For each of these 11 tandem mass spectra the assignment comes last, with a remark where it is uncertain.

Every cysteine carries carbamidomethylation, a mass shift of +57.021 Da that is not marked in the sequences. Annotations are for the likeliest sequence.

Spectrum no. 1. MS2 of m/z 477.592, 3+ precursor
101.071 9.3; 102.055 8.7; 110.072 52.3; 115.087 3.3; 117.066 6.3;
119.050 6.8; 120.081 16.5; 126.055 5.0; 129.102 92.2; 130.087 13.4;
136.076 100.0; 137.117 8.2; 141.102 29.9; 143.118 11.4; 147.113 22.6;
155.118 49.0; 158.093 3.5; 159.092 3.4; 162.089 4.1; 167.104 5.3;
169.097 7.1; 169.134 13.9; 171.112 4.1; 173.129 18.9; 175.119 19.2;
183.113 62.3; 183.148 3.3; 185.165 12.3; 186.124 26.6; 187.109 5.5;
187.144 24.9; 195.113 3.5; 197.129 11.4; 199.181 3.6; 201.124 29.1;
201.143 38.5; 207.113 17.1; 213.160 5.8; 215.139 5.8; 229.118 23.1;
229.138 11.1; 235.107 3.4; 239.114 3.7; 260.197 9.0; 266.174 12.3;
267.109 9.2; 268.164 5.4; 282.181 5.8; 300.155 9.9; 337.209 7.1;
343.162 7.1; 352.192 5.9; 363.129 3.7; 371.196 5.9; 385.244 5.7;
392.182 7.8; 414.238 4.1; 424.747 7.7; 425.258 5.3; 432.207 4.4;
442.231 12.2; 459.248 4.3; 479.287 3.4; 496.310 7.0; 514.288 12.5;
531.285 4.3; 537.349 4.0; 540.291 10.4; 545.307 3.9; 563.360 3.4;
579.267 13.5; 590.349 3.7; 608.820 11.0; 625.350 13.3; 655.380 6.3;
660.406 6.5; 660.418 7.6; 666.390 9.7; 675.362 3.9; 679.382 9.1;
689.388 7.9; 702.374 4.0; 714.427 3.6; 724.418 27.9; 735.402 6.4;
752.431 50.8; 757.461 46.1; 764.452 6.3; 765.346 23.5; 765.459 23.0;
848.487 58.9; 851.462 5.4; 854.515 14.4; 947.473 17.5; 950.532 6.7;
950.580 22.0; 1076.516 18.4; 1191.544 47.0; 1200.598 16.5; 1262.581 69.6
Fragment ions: 385.244 y3, 514.288 y4, 851.462 y7, 950.532 y8, 540.291 y9^2, 608.820 y10^2, 215.139 b2, 459.248 b8^2, 531.285 y9-H2O^2, 197.129 b2-H2O, 187.144 a2, 102.055 imm(E), 110.072 imm(H)
Rank 1: TLHEVSLHESIR[+10.0083] (0.60)

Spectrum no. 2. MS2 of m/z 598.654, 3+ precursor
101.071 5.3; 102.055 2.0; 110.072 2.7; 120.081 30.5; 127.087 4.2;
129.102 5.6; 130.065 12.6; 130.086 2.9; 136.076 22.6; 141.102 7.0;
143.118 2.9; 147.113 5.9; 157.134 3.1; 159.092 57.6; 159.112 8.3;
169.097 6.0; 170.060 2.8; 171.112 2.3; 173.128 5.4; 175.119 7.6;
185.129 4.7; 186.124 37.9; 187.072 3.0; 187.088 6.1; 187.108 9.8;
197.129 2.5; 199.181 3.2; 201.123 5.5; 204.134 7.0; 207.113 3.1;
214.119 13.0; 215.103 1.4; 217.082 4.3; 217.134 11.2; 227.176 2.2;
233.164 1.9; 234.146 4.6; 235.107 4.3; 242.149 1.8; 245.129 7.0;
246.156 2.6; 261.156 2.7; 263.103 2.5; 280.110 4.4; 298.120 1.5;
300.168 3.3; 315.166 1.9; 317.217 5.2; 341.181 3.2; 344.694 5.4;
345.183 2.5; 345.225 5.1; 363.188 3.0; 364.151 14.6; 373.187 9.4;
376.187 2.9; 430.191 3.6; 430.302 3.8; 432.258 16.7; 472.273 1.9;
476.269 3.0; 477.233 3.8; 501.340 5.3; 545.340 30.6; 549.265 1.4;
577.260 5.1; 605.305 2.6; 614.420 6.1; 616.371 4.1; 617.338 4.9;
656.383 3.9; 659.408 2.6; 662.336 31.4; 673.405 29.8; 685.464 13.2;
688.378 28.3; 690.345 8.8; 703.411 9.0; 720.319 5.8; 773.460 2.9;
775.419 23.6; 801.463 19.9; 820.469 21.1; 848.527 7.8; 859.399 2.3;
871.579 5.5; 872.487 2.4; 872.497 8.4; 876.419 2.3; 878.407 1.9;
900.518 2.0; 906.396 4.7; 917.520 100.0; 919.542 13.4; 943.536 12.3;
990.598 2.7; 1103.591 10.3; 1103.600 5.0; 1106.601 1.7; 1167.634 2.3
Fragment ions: 175.119 y1, 246.156 y2, 345.225 y3, 432.258 y4, 545.340 y5, 673.405 y6, 820.469 y7, 917.520 y8, 1103.600 y9, 214.119 b2, 315.166 b3, 430.191 b4, 577.260 b5, 690.345 b6, 876.419 b7, 859.399 b7-NH3, 186.124 a2, 549.265 a5, 143.118 internal VA-CO, 159.112 internal SV-CO, 169.097 internal SV-H2O, 171.112 internal VA, 173.128 internal VT-CO, 187.108 internal SV, 201.123 internal VT, 217.082 internal TD, 217.134 internal PF-CO, 235.107 internal DF-CO, 242.149 internal QL, 245.129 internal PF, 263.103 internal DF, 300.168 internal LW, 364.151 internal TDF, 373.187 internal PFQ, 376.187 internal DFL, 477.233 internal TDFL, 101.071 imm(Q), 120.081 imm(F), 159.092 imm(W)
Rank 1: NVTDFLWPFQLSVAR at M+1 (0.99)
Bonds covered: 13 of 14
Residues whose order the peaks leave open: N1-V2

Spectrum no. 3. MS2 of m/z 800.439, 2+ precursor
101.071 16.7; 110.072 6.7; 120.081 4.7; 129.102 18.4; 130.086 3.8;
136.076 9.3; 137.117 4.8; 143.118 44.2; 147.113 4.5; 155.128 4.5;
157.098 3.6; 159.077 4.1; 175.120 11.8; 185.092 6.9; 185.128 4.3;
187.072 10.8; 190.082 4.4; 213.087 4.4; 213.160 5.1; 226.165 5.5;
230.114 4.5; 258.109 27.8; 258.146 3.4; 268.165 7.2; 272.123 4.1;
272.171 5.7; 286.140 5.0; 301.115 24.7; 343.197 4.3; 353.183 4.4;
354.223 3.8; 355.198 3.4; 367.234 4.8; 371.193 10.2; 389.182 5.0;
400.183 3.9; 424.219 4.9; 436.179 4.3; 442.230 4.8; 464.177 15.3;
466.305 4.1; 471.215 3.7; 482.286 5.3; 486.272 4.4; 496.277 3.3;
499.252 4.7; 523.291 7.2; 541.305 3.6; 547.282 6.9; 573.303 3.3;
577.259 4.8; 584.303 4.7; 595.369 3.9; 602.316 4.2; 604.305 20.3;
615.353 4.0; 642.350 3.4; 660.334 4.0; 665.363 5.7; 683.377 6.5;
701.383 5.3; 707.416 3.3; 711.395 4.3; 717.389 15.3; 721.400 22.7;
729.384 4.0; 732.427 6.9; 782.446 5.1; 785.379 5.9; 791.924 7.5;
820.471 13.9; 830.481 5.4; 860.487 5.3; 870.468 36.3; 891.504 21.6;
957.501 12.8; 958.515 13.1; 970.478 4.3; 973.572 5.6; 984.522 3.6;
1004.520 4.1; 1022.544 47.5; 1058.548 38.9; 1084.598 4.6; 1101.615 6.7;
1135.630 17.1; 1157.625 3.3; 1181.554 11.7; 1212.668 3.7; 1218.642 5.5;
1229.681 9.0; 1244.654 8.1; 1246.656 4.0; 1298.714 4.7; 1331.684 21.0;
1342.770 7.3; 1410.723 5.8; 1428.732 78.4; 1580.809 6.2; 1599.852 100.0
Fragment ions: 155.128 y1, 226.165 y2, 354.223 y3, 482.286 y4, 595.369 y5, 732.427 y6, 860.487 y7, 973.572 y8, 1101.615 y9, 1229.681 y10, 615.353 y10^2, 1342.770 y11, 707.416 y12^2, 187.072 b2, 258.109 b3, 371.193 b4, 499.252 b5, 1246.656 b11, 137.117 y1-H2O, 1084.598 y9-NH3, 1212.668 y10-NH3, 353.183 b4-H2O, 1428.732 b13-NH3, 159.077 a2, 230.114 a3, 343.197 a4, 791.924 p-NH3^2, 101.071 imm(Q), 110.072 imm(H)
Rank 1: DAALQQLQHLQQAK[+8.0142] (0.99)
Bonds covered: 12 of 13
Residues whose order the peaks leave open: D1-A2

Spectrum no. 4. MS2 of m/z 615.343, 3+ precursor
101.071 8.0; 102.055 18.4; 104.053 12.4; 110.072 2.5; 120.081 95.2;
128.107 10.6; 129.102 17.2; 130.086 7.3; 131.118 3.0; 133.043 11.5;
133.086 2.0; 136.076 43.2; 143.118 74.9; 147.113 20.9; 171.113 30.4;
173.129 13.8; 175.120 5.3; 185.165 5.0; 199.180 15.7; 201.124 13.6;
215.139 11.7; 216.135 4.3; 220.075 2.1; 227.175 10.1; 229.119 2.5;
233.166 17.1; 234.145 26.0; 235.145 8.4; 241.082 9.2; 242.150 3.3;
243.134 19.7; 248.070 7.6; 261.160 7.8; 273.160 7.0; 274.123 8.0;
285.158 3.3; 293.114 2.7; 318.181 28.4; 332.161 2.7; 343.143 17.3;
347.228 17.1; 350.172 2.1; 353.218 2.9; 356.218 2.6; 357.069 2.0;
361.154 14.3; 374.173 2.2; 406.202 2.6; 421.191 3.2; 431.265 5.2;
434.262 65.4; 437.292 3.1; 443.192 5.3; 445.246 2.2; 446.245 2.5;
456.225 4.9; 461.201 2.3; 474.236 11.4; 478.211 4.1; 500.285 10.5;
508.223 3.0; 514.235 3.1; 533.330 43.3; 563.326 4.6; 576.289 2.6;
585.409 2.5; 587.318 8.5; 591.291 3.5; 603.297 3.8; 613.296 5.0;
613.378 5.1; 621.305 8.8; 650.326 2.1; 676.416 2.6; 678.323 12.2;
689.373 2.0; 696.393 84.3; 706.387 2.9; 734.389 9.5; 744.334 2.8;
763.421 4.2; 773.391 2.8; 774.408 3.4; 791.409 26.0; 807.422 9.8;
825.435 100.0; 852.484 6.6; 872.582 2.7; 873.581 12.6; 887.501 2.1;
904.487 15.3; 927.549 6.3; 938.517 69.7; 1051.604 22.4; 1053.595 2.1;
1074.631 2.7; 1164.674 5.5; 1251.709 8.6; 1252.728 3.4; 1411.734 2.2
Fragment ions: 147.113 y1, 234.145 y2, 347.228 y3, 434.262 y4, 533.330 y5, 696.393 y6, 825.435 y7, 938.517 y8, 1051.604 y9, 1164.674 y10, 1251.709 y11, 1411.734 y12, 706.387 y12^2, 171.113 b2, 318.181 b3, 431.265 b4, 591.291 b5, 678.323 b6, 791.409 b7, 904.487 b8, 129.102 y1-H2O, 130.086 y1-NH3, 216.135 y2-H2O, 807.422 y7-H2O, 773.391 b7-H2O, 143.118 a2, 763.421 a7, 173.129 internal SL-CO, 199.180 internal LL-CO, 201.124 internal SL, 215.139 internal LE-CO, 220.075 internal CS-CO, 227.175 internal LL, 233.166 internal LF-CO, 243.134 internal LE, 248.070 internal CS, 261.160 internal LF, 274.123 internal IC, 293.114 internal EY, 332.161 internal YVS-H2O, 343.143 internal ICS-H2O, 350.172 internal YVS, 356.218 internal LLE, 361.154 internal ICS, 421.191 internal FIC, 474.236 internal ICSL, 508.223 internal FICS, 102.055 imm(E), 120.081 imm(F), 133.043 imm(C(cam)), 136.076 imm(Y)
Rank 1: GLFICSLLLEYVSLSK at M+2 (0.99)
Bonds covered: 14 of 15
Residues whose order the peaks leave open: G1-L2

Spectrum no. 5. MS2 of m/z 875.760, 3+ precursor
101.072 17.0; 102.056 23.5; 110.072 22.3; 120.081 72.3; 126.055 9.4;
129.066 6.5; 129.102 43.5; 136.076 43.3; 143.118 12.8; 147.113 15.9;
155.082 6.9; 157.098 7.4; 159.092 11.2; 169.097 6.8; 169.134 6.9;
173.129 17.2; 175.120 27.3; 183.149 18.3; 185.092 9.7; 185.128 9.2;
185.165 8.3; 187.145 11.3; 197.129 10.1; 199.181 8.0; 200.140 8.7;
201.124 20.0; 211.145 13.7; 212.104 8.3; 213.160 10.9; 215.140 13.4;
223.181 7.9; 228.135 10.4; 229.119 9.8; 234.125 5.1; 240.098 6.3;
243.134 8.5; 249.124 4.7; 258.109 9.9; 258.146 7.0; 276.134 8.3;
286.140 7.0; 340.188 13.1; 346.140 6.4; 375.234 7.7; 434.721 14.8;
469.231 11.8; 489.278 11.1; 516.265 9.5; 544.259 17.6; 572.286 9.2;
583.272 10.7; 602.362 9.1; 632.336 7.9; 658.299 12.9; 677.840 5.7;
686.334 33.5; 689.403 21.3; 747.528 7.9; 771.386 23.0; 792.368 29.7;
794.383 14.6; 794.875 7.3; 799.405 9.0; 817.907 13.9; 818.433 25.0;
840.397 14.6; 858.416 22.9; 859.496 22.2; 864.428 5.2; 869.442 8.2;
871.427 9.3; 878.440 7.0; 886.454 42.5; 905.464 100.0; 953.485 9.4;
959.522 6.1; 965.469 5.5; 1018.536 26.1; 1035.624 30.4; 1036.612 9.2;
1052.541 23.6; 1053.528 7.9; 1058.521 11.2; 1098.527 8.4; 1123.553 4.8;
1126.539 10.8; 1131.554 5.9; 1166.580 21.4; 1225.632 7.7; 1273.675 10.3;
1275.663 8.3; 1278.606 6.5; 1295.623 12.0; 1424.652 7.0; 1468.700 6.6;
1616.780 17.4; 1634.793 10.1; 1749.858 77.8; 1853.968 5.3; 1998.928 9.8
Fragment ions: 175.120 y1, 632.336 y6, 792.368 y7, 905.464 y8, 1018.536 y9, 1275.663 y12, 185.092 b2-H2O, 286.140 b3-H2O, 258.146 internal SGI, 101.072 imm(Q), 102.056 imm(E), 120.081 imm(F)
Rank 1: TTTFFQFCNAESGILLCTDVAAR at M+3 (0.85)
Bonds covered: 6 of 22
Residues whose order the peaks leave open: T1-E11, S12-I14, T18-A22

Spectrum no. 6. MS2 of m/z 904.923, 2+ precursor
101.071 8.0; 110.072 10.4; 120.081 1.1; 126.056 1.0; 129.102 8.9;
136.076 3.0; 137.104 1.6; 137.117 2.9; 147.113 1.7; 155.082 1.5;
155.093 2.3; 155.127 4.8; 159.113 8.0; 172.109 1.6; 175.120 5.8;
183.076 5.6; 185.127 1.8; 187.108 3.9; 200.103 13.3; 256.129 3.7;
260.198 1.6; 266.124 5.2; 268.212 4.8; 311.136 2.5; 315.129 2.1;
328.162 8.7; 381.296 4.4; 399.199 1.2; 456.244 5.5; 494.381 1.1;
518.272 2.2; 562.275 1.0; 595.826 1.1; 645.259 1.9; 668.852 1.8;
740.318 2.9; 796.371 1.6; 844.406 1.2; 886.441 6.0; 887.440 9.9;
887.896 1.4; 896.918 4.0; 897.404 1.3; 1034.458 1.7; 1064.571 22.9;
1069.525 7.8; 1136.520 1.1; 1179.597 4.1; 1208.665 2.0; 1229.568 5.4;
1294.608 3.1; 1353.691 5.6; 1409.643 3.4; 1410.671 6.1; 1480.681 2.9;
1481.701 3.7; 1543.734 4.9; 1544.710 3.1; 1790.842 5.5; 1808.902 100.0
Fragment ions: 185.127 y1, 844.406 y7, 1069.525 y9, 1229.568 y10, 1543.734 y13, 266.124 b2, 740.318 b6, 562.275 b5-H2O, 101.071 imm(Q), 110.072 imm(H), 120.081 imm(F)
Rank 1: HQNSICPQNPFEATR[+10.0083] (0.65)

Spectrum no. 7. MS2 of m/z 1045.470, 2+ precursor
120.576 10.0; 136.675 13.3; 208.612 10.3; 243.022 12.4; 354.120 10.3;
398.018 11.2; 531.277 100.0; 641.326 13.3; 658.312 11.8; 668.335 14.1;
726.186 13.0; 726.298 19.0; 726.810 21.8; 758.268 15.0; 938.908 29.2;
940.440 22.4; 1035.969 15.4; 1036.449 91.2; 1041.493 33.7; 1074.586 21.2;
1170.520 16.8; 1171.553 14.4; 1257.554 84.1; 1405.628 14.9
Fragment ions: 531.277 y5, 668.335 y6, 940.440 y9, 1041.493 y10, 1170.520 y11, 1257.554 y12, 1035.969 p-H2O^2, 1036.449 p-NH3^2
Rank 1: VNNENNFSETGSQHPASEK at M+1 (0.85)
Bonds covered: 6 of 18
Residues whose order the peaks leave open: V1-F7, G11-Q13, P15-K19

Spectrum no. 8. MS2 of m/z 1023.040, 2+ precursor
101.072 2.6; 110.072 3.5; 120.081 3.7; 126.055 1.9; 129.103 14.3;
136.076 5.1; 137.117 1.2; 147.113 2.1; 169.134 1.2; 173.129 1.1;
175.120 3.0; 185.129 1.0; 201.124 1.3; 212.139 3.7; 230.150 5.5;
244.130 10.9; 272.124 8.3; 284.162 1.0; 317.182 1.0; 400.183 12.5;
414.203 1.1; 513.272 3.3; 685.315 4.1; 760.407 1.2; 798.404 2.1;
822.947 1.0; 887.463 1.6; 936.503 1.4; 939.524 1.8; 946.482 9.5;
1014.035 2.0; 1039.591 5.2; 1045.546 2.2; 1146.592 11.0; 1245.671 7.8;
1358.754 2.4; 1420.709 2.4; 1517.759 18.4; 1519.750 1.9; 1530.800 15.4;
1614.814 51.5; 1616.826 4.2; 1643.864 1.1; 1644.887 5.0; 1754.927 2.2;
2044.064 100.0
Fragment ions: 175.120 y1, 1420.709 y12, 1517.759 y13, 1614.814 y14, 201.124 b2, 284.162 b3-H2O, 173.129 a2, 1014.035 p-NH3^2, 2044.064 p, 317.182 internal STK, 136.076 imm(Y)
Rank 1: LSTKPPPNMICLLGPSYR at M+1 (0.80)

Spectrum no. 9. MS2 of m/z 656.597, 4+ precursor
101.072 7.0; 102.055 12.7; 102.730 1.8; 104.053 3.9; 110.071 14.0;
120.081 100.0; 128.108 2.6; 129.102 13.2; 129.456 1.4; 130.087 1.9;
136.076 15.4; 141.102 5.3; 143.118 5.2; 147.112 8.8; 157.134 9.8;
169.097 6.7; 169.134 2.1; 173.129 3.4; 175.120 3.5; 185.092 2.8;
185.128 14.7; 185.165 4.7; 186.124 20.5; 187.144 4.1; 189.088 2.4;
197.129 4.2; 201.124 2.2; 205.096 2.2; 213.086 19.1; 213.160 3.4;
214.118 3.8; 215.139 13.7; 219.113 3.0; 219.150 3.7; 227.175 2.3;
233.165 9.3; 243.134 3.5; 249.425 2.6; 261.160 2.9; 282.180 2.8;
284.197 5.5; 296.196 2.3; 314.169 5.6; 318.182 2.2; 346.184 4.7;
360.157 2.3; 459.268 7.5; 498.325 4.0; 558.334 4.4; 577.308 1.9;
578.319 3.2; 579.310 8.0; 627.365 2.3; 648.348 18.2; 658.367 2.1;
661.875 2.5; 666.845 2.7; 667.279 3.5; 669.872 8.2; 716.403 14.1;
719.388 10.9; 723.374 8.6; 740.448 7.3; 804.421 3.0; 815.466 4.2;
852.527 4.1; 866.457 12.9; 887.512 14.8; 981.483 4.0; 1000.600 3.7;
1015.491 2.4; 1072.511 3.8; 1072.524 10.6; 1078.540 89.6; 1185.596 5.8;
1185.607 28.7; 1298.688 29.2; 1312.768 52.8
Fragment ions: 147.112 y1, 577.308 y5, 648.348 y6, 719.388 y7, 866.457 y8, 981.483 y9, 1078.540 y10, 804.421 y15^2, 1015.491 b9, 1072.524 b10, 1185.607 b11, 1298.688 b12, 723.374 b13^2, 129.102 y1-H2O, 130.087 y1-NH3, 169.134 internal VP-CO, 173.129 internal SL-CO, 185.092 internal PD-CO, 187.144 internal TL-CO, 189.088 internal ST, 197.129 internal VP, 201.124 internal SL, 205.096 internal FG, 213.086 internal PD, 215.139 internal TL, 219.113 internal FA, 227.175 internal IL, 233.165 internal LF-CO, 243.134 internal LE, 261.160 internal LF, 284.197 internal GIL, 318.182 internal FGI, 102.055 imm(E), 104.053 imm(M), 110.071 imm(H), 120.081 imm(F)
Rank 1: HKDVGSLMFGILFVPDFAASTLEK at M+1 (0.99)
Bonds covered: 12 of 23
Residues whose order the peaks leave open: H1-F9, S20-E23

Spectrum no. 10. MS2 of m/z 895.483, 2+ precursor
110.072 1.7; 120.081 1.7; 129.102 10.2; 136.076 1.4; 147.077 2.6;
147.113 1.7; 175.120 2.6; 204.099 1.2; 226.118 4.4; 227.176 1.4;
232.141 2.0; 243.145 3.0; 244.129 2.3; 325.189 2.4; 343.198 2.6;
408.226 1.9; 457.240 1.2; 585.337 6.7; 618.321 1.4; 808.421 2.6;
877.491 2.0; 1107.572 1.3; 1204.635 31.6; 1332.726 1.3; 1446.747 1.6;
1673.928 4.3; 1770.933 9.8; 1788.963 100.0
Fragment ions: 175.120 y1, 232.141 y2, 618.321 y6, 1107.572 y11, 1204.635 y12, 1332.726 y13, 1673.928 y16, 244.129 b2, 343.198 b3, 457.240 b4, 585.337 b5, 226.118 b2-H2O, 325.189 b3-H2O, 1788.963 p, 120.081 imm(F)
Rank 1: DKVNKPTGFALGSIEGR at M+1 (0.99)
Bonds covered: 9 of 16
Residues whose order the peaks leave open: T7-L11, G12-E15

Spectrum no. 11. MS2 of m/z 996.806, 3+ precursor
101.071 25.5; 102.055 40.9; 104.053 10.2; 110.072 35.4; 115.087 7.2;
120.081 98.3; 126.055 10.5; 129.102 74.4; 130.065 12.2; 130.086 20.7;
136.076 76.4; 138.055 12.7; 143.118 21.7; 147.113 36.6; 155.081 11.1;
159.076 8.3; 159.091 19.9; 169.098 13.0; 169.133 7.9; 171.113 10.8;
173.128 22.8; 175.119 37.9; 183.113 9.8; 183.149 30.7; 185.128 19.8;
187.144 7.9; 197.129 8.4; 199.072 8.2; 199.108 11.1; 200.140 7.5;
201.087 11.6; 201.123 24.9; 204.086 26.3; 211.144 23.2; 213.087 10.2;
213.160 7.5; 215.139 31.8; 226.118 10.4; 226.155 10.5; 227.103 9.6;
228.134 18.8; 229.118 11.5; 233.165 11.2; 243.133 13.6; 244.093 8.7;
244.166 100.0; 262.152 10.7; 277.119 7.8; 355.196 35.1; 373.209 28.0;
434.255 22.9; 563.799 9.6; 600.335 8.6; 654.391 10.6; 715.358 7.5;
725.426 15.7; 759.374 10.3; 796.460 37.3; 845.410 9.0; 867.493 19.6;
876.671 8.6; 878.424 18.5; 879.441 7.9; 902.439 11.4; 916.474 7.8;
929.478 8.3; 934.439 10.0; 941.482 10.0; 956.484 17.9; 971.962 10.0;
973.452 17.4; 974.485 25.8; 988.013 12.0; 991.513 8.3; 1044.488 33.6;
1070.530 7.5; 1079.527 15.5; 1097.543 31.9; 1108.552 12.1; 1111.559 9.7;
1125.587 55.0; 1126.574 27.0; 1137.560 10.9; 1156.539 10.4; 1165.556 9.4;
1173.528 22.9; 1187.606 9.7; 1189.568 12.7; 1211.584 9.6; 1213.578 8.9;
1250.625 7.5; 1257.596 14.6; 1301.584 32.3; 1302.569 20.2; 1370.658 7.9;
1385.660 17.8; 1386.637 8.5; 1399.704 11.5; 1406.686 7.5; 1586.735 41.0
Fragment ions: 147.113 y1, 244.166 y2, 373.209 y3, 600.335 y5, 715.358 y6, 973.452 y8, 1044.488 y9, 1173.528 y10, 1301.584 y11, 654.391 b6, 725.426 b7, 796.460 b8, 867.493 b9, 434.255 b9^2, 1125.587 b11, 1385.660 b13, 1586.735 b15, 971.962 b18^2, 129.102 y1-H2O, 130.086 y1-NH3, 226.155 y2-H2O, 355.196 y3-H2O, 1108.552 b11-NH3, 101.071 imm(Q), 102.055 imm(E), 104.053 imm(M)
Rank 1: RLEALAAAAEEMENSVQEAEEN[+0.9840]NIEPK at M+2 (0.85)
Bonds covered: 16 of 26
Residues whose order the peaks leave open: R1-A6, M12-E13, N14-S15, N23-I24

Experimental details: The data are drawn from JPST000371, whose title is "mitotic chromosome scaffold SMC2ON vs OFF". The sample material stems from Gallus gallus. Digestion was done with trypsin. Instrument: LTQ Orbitrap Velos.